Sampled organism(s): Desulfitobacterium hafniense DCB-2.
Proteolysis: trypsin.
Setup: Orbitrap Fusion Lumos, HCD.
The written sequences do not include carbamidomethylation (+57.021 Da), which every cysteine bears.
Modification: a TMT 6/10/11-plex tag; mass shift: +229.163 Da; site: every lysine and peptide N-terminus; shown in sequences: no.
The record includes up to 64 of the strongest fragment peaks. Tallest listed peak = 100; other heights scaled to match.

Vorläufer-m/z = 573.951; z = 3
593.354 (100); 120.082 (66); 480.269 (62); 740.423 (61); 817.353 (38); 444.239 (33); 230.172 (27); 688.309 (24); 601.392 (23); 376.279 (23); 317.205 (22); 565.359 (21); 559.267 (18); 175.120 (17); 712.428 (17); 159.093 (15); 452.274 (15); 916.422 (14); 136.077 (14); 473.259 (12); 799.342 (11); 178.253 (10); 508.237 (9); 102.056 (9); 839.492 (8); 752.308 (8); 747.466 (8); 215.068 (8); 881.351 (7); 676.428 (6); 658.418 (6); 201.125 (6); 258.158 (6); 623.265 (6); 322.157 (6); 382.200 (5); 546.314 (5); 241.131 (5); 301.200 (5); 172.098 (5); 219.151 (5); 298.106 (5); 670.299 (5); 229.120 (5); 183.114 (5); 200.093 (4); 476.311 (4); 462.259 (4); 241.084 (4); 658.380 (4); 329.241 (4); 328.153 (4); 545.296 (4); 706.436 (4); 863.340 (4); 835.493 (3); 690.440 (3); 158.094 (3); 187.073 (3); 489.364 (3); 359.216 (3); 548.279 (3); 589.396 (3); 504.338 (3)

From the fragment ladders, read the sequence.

The precursor's neutral mass is 1718.831 Da, given m/z 573.951 and charge 3+.

y series, C-terminal end first, starting from the mass of water plus a proton (19.018):
y1 175.120: +156.102 = R
y2 322.157: +147.037 = M(+15.99)
y3 508.237: +186.080 = W
y4 623.265: +115.028 = D
y5 752.308: +129.043 = E
y6 881.351: +129.043 = E
From the last y ion to the intact peptide (MH+): 838.49 = a stretch that the mass alone does not identify

b series from the N-terminal end, starting value H+ (1.007):
b1 317.205: +316.198 = S with the terminal +229.16
b2 480.269: +163.064 = Y
b3 593.354: +113.085 = L/I
b4 740.423: +147.069 = F
b5 839.492: +99.069 = V

The spectrum is assigned to SYLFVEEDWM(+15.99)R, calculated mass 1718.818 Da. Telling L from I takes more than these masses.

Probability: 99%
Fragment ions: {"593.354": "b3", "120.082": "F immonium", "480.269": "b2", "740.423": "b4", "817.353": "y6-64", "444.239": "y3-64", "230.172": "cleaved tag", "688.309": "y5-64", "317.205": "b1", "565.359": "a3", "559.267": "y4-64", "175.120": "y1", "712.428": "a4", "159.093": "W immonium", "452.274": "a2", "916.422": "y7-64", "136.077": "Y immonium", "508.237": "y3", "102.056": "E immonium", "839.492": "b5", "752.308": "y5", "881.351": "y6", "201.125": "int(VE-28)", "258.158": "y2-64", "623.265": "y4", "322.157": "y2", "229.120": "int(VE)", "462.259": "b2-18", "863.340": "y6-18", "158.094": "y1-17"}